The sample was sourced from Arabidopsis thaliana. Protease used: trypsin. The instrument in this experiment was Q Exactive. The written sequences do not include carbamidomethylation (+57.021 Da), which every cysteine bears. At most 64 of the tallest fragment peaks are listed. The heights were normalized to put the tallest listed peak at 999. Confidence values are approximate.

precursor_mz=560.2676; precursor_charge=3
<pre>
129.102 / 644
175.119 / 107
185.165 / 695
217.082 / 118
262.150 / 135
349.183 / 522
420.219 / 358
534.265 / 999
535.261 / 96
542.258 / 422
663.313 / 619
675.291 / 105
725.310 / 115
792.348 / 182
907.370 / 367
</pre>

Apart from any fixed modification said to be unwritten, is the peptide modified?
None.

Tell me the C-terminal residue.
The residue is arginine (R).

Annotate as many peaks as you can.
y1 (175.119), y2 (262.150), y3 (349.183), y4 (420.219), y5 (534.265), y6 (663.313), y7 (792.348), y8 (907.370), y13-NH3 2+ (725.310), a2 (185.165), internal-DT (217.082)

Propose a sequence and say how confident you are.
VLKNDTTDEENASSR
Confidence: 99%

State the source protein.
Synaptotagmin-5 (SYT5, Q8L706), residues 412 to 426 (shared; other genes: 3).

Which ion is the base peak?
The ion observed at m/z 534.265 is y5. It represents the last 5 residues (NASSR), charge 1+.